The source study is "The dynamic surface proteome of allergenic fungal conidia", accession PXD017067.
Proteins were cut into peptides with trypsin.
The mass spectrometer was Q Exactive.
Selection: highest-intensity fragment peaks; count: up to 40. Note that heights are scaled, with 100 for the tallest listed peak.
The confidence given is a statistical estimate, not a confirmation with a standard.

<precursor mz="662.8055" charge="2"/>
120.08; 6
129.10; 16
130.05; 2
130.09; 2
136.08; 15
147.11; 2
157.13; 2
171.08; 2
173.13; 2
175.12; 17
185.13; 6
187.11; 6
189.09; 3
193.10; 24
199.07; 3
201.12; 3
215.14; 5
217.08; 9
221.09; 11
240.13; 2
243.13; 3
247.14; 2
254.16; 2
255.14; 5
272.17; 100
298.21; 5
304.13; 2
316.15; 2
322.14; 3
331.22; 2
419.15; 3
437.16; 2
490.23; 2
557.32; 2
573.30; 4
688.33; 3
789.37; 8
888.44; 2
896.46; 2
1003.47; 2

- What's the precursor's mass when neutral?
  Neutral mass = 2 × (m/z − 1.00728) = 1323.596 Da.

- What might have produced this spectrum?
  1) GYTDVTDSVDPR (almost certain)

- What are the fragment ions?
  136.08 is Y immonium, 173.13 is VT-28 internal, 175.12 is y1, 187.11 is SV internal, 189.09 is TD-28 internal, 193.10 is a2, 199.07 is TD-18 internal, 201.12 is VT internal, 217.08 is TD internal, 221.09 is b2, 254.16 is y2-18, 255.14 is y2-17, 272.17 is y2, 304.13 is b3-18, 316.15 is TDV internal, 322.14 is b3, 419.15 is b4-18, 437.16 is b4, 573.30 is y5, 688.33 is y6, 789.37 is y7, 888.44 is y8, 1003.47 is y9